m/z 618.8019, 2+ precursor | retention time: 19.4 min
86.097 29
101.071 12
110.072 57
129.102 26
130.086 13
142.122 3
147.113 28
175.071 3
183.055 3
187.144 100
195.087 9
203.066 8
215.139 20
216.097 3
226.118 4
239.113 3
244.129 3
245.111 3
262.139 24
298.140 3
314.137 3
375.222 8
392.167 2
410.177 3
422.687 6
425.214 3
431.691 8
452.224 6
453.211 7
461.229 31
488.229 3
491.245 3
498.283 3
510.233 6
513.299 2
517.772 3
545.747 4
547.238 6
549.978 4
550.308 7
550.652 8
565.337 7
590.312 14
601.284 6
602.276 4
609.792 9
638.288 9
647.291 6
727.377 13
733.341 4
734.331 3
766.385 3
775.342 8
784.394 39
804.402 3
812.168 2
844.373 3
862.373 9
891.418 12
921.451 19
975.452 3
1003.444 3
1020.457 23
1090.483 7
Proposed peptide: DSIHGHSQLDK
Assignment confidence: very strong, 99%
Not ruled out: nothing close
Chemical formula: C51H81N17O19
Precursor mass error: -0.2 ppm
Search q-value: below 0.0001
Species: Homo sapiens
Observed mass: 1235.589 Da
Stretches of unproven order: D1-S2
Peaks accounted for: L/I immonium (86.097) | Q immonium (101.071) | H immonium (110.072) | y1-18 (129.102) | y1-17 (130.086) | y1 (147.113) | a2 (175.071) | int. HG (195.087) | b2 (203.066) | int. SQ (216.097) | y2-18 (244.129) | y2-17 (245.111) | y2 (262.139) | b3-18 (298.140) | y3 (375.222) | int. GHSQ (410.177) | b8-18^2 (422.687) | a4 (425.214) | b8^2 (431.691) | y8-18^2 (452.224) | b4 (453.211) | y8^2 (461.229) | b9^2 (488.229) | b5 (510.233) | y9^2 (517.772) | b10^2 (545.747) | y5 (590.312) | precursor-18^2 (609.792) | b6 (647.291) | y6 (727.377) | b7 (734.331) | y7-18 (766.385) | y7 (784.394) | b8-18 (844.373) | b8 (862.373) | y8 (921.451) | b9 (975.452) | b10 (1090.483)

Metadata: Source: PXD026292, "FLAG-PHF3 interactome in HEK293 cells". The analysed material came from Homo sapiens. The proteins underwent trypsin digestion. MS/MS on Q Exactive, fragmentation by HCD.